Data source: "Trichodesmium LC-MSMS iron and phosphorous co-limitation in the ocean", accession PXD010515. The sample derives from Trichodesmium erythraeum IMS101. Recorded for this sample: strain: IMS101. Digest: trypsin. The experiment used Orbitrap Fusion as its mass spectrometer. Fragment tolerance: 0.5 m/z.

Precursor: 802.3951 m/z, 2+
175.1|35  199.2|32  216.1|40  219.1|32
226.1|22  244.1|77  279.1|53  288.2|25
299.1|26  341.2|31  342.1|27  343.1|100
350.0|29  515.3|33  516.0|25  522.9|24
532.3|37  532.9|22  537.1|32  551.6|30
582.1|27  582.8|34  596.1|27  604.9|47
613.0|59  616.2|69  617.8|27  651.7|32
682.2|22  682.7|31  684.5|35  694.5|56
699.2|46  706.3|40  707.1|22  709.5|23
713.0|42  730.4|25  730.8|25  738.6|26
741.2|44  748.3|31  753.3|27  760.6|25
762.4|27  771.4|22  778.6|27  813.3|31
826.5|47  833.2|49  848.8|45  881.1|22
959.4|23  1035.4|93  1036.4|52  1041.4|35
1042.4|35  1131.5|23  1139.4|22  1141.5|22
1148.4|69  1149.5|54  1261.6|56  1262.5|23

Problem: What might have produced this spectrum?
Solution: NEVIINNQFNQDR [99%]

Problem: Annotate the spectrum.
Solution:
175.1  y1 +R
532.3  y4 +NQD
1035.4  y8
1148.4  y9 +I
1261.6  y10 +I
244.1  b2 +NE
343.1  b3 +V
1131.5  y9-NH3
226.1  b2-H2O
216.1  a2
1036.4  y8 M+1
1149.5  y9 M+1
1262.5  y10 M+1

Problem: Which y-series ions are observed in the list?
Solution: y1, y4, y8, y9 and y10.

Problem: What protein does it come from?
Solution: SpoIID/LytB domain (Tery_0918, Q117K8), residues 197 to 209.

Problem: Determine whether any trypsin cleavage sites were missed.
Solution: None.